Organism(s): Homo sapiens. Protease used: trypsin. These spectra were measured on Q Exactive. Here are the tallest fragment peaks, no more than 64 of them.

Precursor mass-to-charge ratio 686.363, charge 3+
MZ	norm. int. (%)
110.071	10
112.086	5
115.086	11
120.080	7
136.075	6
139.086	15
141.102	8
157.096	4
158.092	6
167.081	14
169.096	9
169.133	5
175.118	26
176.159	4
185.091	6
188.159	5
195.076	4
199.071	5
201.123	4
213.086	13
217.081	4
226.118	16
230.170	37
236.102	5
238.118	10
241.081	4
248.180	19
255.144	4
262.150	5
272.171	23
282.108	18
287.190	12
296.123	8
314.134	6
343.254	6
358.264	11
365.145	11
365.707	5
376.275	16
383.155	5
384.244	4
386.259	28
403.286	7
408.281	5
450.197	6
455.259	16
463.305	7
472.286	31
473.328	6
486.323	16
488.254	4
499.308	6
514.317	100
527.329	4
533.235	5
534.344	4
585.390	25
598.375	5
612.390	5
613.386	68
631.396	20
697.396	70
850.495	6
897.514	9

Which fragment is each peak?
514.317 b3
697.396 y6
613.386 b4
230.170 tag ion
472.286 y4
386.259 b2
175.118 y1
585.390 a4
226.118 int(PQ)
455.259 y4-17
486.323 a3
167.081 int(PS-18)
213.086 int(PD)
287.190 b1
358.264 a2
169.096 int(PA)
897.514 y8
141.102 int(PA-28)
296.123 int(PDT-18)
314.134 int(PDT)
158.092 y1-17
850.495 b7-98
185.091 int(PS)
112.086 Imm-R-17
199.071 int(DT-18)
217.081 int(DT)
201.123 int(TV)
157.096 int(PS-28)

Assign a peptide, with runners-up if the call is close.
(tmt)-GVQVPAS(ph)PDTVPQPSLR (fairly confident)